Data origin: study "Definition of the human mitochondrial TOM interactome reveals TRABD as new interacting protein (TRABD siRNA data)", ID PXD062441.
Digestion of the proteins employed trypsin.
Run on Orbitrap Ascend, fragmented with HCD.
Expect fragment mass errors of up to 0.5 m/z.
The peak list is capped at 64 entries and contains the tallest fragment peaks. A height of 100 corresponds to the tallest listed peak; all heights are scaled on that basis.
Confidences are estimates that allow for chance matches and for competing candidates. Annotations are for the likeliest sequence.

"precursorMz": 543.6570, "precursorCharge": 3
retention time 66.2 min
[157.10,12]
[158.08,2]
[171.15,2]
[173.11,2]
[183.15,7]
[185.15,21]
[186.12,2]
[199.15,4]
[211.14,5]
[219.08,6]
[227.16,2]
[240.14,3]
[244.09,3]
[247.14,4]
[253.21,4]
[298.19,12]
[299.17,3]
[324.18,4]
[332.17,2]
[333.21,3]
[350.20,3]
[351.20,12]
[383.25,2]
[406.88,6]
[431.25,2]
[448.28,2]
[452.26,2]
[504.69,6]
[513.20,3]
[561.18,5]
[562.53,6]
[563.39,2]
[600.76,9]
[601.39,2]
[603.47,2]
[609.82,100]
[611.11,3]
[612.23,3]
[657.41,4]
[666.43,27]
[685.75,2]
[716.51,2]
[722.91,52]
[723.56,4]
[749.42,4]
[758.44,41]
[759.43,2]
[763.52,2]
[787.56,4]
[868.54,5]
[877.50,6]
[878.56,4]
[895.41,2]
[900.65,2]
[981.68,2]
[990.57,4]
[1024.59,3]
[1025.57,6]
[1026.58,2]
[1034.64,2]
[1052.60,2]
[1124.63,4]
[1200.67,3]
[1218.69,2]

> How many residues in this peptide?
Its length is 14 residues.

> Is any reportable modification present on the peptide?
Yes, a heavy SILAC label on R13 and a heavy SILAC label on R14.

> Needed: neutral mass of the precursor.
Subtract 1.00728 from the m/z and multiply the result by 3: 1627.949 Da.

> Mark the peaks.
| m/z | ion |
|---|---|
| 157.10 | a2 |
| 185.15 | y1 or b2 |
| 298.19 | b3 |
| 333.21 | y2-H2O |
| 351.20 | y2 |
| 504.69 | y8^2 |
| 600.76 | y10-H2O^2 |
| 603.47 | b6-H2O |
| 609.82 | y10^2 |
| 666.43 | y11^2 |
| 722.91 | y12^2 or b13^2 |
| 758.44 | y13^2 |
| 895.41 | y7 |
| 990.57 | y8-H2O |
| 1200.67 | y10-H2O |
| 1218.69 | y10 |

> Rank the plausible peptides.
IALLPLLQAETDR[+10.0083]R[+10.0083] (99%)

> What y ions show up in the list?
y2, y7, y8, y10, y11 and y13.